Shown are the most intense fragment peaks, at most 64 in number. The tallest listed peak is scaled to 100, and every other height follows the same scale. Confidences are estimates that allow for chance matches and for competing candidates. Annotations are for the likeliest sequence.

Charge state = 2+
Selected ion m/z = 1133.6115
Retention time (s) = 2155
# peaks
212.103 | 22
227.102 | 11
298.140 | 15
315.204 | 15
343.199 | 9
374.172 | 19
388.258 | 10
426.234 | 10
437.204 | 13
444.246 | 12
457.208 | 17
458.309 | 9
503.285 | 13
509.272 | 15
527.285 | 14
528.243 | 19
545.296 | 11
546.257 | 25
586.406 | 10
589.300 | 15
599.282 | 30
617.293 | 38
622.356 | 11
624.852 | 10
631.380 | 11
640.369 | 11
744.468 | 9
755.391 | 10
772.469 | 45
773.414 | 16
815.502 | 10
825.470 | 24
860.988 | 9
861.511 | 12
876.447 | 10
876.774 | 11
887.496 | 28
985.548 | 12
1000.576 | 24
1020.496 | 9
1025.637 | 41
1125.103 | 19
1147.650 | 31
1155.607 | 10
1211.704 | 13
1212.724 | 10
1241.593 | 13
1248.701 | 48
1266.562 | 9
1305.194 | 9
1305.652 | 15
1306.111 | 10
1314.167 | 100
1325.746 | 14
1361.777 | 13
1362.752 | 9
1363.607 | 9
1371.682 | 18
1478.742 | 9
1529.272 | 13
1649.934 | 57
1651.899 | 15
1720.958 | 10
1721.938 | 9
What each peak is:
1649.934 y16
1025.637 y10
617.293 b6
599.282 b6-H2O
546.257 b5
825.470 y16++
374.172 int PEF
1125.103 precursor-NH3++
528.243 b5-H2O
589.300 a6
298.140 b3
1325.746 y13
1211.704 y12
1241.593 b12
503.285 y5
631.380 y6
815.502 y8
1720.958 y17
388.258 y4
744.468 y7
860.988 y17++
ID: APEFTAPNLNGEPLALKDALGK
Assignment confidence: 99%
Mods: none
Elemental formula: C102H164N26O32
Intensity explained: 37%
Cleavages seen: 11 of 21
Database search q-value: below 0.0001
Protein: Alkyl hydroperoxide reductase/ Thiol specific antioxidant/ Mal allergen (Celly_2819, F0RBI6)
Organism: Cellulophaga lytica
Precursor neutral mass: 2265.208 Da
Order taken from the database: A1-E3, F4-T5, P7-L9, G11-E12, P13-L14, A19-K22

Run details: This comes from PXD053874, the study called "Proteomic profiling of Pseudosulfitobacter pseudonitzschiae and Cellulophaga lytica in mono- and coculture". Organisms in this study: Cellulophaga lytica and Pseudosulfitobacter pseudonitzschiae. Sample conditions: material: cells from agar colonies; medium: RMAR agar (1.2% agar). The enzyme used for digestion was trypsin. Acquisition: HCD on Orbitrap Exploris 480.